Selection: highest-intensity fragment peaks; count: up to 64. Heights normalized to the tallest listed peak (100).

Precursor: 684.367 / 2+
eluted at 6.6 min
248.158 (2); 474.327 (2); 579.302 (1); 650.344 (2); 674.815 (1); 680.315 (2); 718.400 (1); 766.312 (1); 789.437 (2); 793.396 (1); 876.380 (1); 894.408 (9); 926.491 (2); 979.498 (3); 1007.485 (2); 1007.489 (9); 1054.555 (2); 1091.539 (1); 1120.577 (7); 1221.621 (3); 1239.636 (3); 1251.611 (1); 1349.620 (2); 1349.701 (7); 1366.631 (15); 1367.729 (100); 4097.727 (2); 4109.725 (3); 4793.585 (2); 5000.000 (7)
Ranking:
1. KGQQHAEDIITK (very high)
Modified residues: none
Monoisotopic mass: 1366.7205 Da
Bonds covered: 9 of 11
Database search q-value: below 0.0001
Measured neutral mass: 1366.719 Da
Ions assigned: y2 248.158 | y4 474.327 | b5 579.302 | b6 650.344 | y6 718.400 | y7 789.437 | b8 894.408 | y8 926.491 | a9 979.498 | b9 1007.489 | y9 1054.555 | b10 1120.577 | b11 1221.621 | y11 1239.636 | precursor 1367.729

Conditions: This one is from Adineta vaga. Experimental condition: material: whole animal soluble protein extract. The digesting enzyme was trypsin. These spectra were measured on timsTOF Pro.